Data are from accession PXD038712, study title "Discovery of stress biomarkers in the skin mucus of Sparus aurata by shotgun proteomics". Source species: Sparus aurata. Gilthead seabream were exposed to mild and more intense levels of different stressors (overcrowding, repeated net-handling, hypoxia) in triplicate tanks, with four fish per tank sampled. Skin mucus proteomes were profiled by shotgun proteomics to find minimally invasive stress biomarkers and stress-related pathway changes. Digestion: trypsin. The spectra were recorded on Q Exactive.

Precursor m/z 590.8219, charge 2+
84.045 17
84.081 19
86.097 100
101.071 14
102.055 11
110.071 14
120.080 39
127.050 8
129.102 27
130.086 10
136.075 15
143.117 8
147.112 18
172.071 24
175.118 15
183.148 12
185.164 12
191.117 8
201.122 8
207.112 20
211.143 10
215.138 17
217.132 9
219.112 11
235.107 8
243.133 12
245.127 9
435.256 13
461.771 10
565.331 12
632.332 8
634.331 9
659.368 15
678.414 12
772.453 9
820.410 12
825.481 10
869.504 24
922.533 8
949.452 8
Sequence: GNSPFIFSLAK (0.99)
Elemental formula: C56H85N13O15
Calculated mass: 1179.6288 Da
Precursor mass error: +0.4 ppm
Matched intensity: 55%
Backbone bonds with an ion: 6 of 10
Organism: Sparus aurata
Observed mass: 1179.629 Da
Order not fixed by the main ion series: G1-N2, F7-A10
Assigned peaks: 86.097: L/I immonium | 120.080: F immonium | 129.102: y1-18 | 172.071: b2 | 207.112: int FS-28 | 84.081: K-17 immonium | 147.112: y1 | 565.331: y5 | 678.414: y6 | 825.481: y7 | 461.771: y8^2 | 130.086: y1-17 | 245.127: int PF | 217.132: int PF-28 | 235.107: int FS | 922.533: y8 | 201.122: y2-17